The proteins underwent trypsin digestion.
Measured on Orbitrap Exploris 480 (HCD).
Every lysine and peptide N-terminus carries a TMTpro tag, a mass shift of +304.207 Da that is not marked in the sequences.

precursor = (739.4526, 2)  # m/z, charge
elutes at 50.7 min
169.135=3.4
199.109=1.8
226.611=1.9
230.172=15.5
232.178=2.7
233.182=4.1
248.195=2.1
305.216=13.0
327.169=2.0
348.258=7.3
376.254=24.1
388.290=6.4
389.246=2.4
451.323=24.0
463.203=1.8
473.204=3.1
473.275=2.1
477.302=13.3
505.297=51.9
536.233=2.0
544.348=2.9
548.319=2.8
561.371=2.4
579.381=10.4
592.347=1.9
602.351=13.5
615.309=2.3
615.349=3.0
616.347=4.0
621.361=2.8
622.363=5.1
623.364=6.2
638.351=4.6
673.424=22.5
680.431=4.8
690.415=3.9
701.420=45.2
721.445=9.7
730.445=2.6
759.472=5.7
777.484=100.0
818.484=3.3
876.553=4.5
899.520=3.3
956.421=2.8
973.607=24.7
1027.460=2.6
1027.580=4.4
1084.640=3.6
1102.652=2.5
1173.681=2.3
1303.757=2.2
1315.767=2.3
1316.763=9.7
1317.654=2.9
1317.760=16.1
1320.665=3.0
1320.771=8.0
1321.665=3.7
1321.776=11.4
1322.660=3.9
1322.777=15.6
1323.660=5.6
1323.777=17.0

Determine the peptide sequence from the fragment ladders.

Charge 2+ and m/z 739.4526 put the neutral mass of the precursor at 1476.891 Da.

The y ladder begins at 19.018 (water plus a proton) and is read from the C-terminus:
y1 451.323: +432.305 = K(+304.21)
y2 579.381: +128.058 = Q
y3 680.431: +101.050 = T
y4 777.484: +97.053 = P
y5 876.553: +99.069 = V
y6 973.607: +97.054 = P
y7 1102.652: +129.045 = E
Difference between MH+ and the last y ion: 375.25 = A with the terminal +304.21

Series: b; read from: N-terminus; start: a proton (1.007):
b1 376.254: +375.247 = A with the terminal +304.21
b2 505.297: +129.043 = E
b3 602.351: +97.054 = P
b4 701.420: +99.069 = V
b6 899.520: +198.100 = a gap consistent with P + T
b7 1027.580: +128.060 = Q
Delta (MH+ - H2O - last b): 432.31 = K(+304.21)

AEPVPTQK, calculated mass 1476.880 Da, is the peptide that was matched.

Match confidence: almost certain
Assigned peaks: y4 = 777.484; b2 = 505.297; b4 = 701.420; y6 = 973.607; b1 = 376.254; y1 = 451.323; a4 = 673.424; b3 = 602.351; a2 = 477.302; whole tag = 305.216; y2 = 579.381; a1 = 348.258; y4-H2O = 759.472; y3 = 680.431; y5 = 876.553; b7 = 1027.580; y7-H2O = 1084.640; b6 = 899.520; precursor-H2O^2 = 730.445; y7 = 1102.652; y4^2 = 389.246; y2-H2O = 561.371; internal PTQ = 327.169; internal PT = 199.109